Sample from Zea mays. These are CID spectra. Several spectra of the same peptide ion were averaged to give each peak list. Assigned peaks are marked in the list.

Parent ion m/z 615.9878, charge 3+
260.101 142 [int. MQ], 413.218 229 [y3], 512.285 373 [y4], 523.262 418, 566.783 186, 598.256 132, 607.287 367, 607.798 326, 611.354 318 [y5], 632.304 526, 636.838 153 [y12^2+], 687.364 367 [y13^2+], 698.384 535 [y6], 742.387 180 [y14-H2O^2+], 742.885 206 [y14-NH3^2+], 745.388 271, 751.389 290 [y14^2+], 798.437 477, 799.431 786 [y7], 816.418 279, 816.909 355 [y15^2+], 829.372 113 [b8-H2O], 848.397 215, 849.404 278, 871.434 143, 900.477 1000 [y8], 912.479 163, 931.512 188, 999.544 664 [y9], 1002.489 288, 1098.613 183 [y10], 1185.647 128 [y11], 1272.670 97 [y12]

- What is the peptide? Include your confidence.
  NVMQTSSVVTTSVVTHR, probability 0.99